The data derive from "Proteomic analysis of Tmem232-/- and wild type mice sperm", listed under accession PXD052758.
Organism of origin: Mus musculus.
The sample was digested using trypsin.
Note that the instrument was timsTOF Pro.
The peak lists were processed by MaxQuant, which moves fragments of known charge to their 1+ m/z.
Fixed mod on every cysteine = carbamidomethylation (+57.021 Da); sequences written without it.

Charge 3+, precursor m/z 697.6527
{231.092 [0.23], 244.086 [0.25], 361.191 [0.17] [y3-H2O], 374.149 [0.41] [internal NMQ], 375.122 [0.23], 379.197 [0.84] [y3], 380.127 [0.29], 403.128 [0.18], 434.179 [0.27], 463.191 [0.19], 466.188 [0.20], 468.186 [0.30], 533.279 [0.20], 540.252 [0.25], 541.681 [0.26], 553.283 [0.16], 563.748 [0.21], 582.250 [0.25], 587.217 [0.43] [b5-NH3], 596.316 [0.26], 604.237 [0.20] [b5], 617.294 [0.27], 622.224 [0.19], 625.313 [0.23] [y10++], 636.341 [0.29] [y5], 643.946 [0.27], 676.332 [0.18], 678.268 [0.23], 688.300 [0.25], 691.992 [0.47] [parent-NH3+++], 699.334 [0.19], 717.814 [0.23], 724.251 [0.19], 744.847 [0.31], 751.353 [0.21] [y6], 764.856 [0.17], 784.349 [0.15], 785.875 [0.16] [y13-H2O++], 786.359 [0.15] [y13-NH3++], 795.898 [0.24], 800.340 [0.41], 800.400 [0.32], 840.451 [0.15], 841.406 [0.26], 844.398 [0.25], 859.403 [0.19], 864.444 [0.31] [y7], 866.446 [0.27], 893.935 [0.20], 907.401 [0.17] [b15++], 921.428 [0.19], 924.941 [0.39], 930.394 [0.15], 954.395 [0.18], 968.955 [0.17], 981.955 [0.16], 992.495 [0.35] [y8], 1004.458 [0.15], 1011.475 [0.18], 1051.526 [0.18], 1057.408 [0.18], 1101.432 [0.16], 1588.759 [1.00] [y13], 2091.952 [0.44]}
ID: ENMQTHTEQQLDKETMK - almost certain, 99%
Modified residues: none
Explained intensity: 33%
Protein's organism: Mus musculus
Precursor neutral mass: 2089.936 Da
Order not shown by the fragments: E1-Q4, H6-T7, E8-Q9, K13-E14, M16-K17